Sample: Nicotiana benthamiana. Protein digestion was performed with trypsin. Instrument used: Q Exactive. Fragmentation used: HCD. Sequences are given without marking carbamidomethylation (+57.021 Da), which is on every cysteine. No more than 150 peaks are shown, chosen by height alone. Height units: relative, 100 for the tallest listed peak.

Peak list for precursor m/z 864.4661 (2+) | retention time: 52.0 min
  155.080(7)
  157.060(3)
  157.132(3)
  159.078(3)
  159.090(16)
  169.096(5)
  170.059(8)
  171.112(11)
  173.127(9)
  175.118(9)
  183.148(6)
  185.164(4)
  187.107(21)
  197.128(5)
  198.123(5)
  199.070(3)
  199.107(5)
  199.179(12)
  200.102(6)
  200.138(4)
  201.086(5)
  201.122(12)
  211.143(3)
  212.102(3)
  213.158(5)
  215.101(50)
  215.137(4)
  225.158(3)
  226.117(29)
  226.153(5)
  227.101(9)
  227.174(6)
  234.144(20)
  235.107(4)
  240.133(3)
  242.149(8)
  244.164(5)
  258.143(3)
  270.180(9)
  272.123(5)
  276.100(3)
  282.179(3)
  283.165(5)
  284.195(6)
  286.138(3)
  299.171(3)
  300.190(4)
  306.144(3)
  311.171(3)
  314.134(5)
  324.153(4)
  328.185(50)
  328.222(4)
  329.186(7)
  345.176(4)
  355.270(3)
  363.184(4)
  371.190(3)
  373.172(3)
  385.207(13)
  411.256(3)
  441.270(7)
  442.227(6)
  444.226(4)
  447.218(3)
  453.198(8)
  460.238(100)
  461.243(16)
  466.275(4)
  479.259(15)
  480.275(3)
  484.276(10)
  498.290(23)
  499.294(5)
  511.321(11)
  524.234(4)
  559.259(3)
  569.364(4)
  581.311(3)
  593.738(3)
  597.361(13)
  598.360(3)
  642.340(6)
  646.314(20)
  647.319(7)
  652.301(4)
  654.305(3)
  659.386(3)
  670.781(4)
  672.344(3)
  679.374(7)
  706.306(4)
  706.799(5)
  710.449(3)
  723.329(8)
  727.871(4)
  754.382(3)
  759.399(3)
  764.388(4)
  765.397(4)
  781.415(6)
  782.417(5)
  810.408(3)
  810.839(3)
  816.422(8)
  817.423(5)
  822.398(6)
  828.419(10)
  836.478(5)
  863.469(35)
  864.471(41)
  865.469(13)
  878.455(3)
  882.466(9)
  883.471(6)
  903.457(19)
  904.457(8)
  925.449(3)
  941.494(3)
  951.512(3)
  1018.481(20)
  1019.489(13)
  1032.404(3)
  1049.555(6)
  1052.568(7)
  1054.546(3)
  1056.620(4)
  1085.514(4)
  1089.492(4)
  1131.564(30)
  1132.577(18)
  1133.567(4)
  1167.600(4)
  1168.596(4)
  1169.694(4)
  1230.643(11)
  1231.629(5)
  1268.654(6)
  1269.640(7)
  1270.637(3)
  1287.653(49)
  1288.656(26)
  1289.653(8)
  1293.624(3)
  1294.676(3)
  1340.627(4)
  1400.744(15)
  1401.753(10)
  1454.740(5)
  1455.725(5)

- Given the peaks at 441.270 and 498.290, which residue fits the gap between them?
  The peaks are 57.020 apart, matching glycine (G) with residue mass 57.021.

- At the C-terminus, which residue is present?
  Lysine, K.

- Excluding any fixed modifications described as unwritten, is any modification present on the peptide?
  None.

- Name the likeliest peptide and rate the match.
  DVIIGVLDSGLWPESK - 98%

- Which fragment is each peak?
  y2	234.144
y3	363.184
y4	460.238
y5	646.314
y6	759.399
y7	816.422
y8	903.457
y9	1018.481
y10	1131.564
y11	1230.643
y12	1287.653
y13	1400.744
b2	215.101
b3	328.185
b4	441.270
b5	498.290
b6	597.361
b7	710.449
y3-H2O	345.176
y4-H2O	442.227
y12-H2O	1269.640
b5-H2O	480.275
b10-H2O	951.512
a2	187.107
a3	300.190
a6	569.364
int(IG)	171.112
int(VI-CO)	185.164
int(PE-CO)	199.107
int(II-CO)	199.179
int(VI)	213.158
int(PE)	227.101
int(II)	227.174
int(SGL-H2O)	240.133
int(SGL)	258.143
int(IGV)	270.180
int(IIG)	284.195
int(PES)	314.134
int(LDSG)	373.172
int(GVLD)	385.207
int(SGLW)	444.226
immonium W	159.090
b3 iso1	329.186
y4 iso1	461.243
b5 iso1	499.294
b6 iso1	598.360
y5 iso1	647.319
y7 iso1	817.423
y8 iso1	904.457
y9 iso1	1019.489
y10 iso1	1132.577
y12-H2O iso1	1270.637
y12 iso1	1288.656
y12 iso2	1289.653
y13 iso1	1401.753

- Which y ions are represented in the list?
  y2, y3, y4, y5, y6, y7, y8, y9, y10, y11, y12 and y13.

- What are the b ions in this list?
  b2, b3, b4, b5, b6 and b7.

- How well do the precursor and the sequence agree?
  The m/z calculates to 864.4644, so the error is +2.0 ppm.

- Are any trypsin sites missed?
  No missed sites.